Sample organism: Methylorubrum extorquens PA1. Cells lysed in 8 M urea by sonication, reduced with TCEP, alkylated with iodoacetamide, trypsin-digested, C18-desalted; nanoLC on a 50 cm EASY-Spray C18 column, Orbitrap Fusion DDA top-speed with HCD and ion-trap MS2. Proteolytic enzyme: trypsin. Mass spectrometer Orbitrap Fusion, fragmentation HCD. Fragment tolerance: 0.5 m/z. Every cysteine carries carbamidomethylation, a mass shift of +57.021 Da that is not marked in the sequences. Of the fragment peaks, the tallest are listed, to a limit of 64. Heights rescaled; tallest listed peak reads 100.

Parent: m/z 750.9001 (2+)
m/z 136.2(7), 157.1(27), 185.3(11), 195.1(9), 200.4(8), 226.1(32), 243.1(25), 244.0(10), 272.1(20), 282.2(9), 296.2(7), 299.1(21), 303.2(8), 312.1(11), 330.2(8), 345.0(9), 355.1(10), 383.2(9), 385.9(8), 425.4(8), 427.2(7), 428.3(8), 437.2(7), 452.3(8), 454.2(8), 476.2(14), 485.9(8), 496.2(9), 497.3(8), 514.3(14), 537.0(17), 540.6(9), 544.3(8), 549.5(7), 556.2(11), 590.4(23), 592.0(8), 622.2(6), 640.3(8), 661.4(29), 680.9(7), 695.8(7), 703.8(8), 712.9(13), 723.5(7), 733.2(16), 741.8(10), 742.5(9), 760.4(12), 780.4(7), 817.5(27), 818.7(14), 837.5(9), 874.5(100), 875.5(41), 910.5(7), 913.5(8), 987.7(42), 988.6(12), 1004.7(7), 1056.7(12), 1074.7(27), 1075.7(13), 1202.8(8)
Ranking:
#1 AINQSLGGVANGFPR | 99%
PTMs: none
Chemical formula: C65H105N21O20
Share of listed intensity explained: 55%
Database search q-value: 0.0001
From protein: Formate--tetrahydrofolate ligase (fhs, A9VZT0)
Position in protein: 176-190
Neutral mass: 1499.786 Da
Stretches of unproven order: A1-I2, G12-F13, P14-R15
Fragment assignments: 157.1 -> a(2) or y(1)-H2O; 185.3 -> b(2); 272.1 -> y(2); 282.2 -> b(3)-NH3; 299.1 -> b(3); 427.2 -> b(4); 476.2 -> y(4); 496.2 -> b(5)-H2O; 514.3 -> b(5); 590.4 -> y(5); 661.4 -> y(6); 723.5 -> b(8)-H2O; 741.8 -> parent-H2O++; 760.4 -> y(7); 817.5 -> y(8); 874.5 -> y(9); 875.5 -> y(9) isotope; 987.7 -> y(10); 988.6 -> y(10) isotope; 1056.7 -> y(11)-H2O; 1074.7 -> y(11); 1075.7 -> y(11) isotope; 1202.8 -> y(12)